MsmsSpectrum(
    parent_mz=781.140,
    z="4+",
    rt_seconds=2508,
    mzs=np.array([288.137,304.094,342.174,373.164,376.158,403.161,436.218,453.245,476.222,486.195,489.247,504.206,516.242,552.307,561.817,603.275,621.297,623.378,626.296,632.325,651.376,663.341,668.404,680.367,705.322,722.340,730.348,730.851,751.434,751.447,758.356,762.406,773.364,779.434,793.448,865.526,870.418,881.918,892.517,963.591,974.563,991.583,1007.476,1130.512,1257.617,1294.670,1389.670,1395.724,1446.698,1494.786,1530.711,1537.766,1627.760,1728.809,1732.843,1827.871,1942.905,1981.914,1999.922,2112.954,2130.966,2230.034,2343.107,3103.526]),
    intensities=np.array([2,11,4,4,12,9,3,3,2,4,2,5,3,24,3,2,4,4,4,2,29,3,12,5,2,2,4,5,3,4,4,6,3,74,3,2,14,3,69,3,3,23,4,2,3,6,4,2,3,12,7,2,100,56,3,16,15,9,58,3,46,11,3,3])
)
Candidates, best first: {"VPLGANVQIVMGDVTPASDLHHPFHLHGY": "very high, 99%"}
Mods: none
Calculated monoisotopic mass: 3120.5604 Da
Matched intensity: 87%
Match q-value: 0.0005
Source protein: Laccase BP76 (A0A0S3AND7)
Termini: one end was not made by the enzyme
Peak identities: 376.16 (y3), 626.30 (y5), 773.36 (y6), 870.42 (y7), 1007.48 (y8), 1257.62 (y10), 1530.71 (y13), 1627.76 (y14), 1728.81 (y15), 1827.87 (y16), 1942.91 (y17), 1999.92 (y18), 2130.97 (y19), 2230.03 (y20), 2343.11 (y21), 552.31 (b6), 651.38 (b7), 779.43 (b8), 892.52 (b9), 991.58 (b10), 1294.67 (b13), 1494.79 (b15), 1981.91 (y18-H2O), 2112.95 (y19-H2O), 762.41 (b8-NH3), 974.56 (b10-NH3), 623.38 (a7), 963.59 (a10), 288.14 (internal VMG), 304.09 (internal MGD), 342.17 (internal NVQ), 403.16 (internal VMGD), 453.25 (internal PLGAN), 621.30 (internal PASDLH), 632.33 (internal PFHLH)

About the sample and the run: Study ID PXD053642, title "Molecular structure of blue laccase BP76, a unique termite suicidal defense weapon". Derived from Neocapritermes taracua. The sample: material: purified blue laccase BP76 protein; extract: LysC and trypsin digest. The proteins were cleaved with trypsin. The data come from timsTOF SCP.